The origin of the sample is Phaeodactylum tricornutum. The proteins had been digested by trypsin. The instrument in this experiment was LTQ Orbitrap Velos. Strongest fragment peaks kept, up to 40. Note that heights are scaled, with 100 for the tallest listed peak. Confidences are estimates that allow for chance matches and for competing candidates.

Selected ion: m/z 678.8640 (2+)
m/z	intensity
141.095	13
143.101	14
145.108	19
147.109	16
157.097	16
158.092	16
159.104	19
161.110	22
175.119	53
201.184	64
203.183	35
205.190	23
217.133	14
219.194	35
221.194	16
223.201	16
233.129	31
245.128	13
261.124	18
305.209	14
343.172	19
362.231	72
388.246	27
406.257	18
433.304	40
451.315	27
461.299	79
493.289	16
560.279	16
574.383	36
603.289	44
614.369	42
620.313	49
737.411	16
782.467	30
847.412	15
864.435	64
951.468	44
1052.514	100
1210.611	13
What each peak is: 175.119 y1 +R | 620.313 y6 | 864.435 y8 +PF | 951.468 y9 +S | 406.257 b1 +[iTRAQ8plex]-T | 493.289 b2 +S | 737.411 b4 +PF | 158.092 y1-17 | 343.172 y4-17 | 603.289 y6-17 | 847.412 y8-17 | 305.209 tag ion
Suggested sequence: [iTRAQ8plex]-TSPFPYGGAR
Confidence: very likely, 90%
Modifications: an iTRAQ 8-plex tag on the N-terminus
Molecular formula: C55[13C]7H93N16[15N]O17
Cleavages seen: 4 of 9
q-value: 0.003
Source protein: GLNA, glutamine synthase (GLNA, B7G6Q6)
Position in protein: 471-480
Taxon: Phaeodactylum tricornutum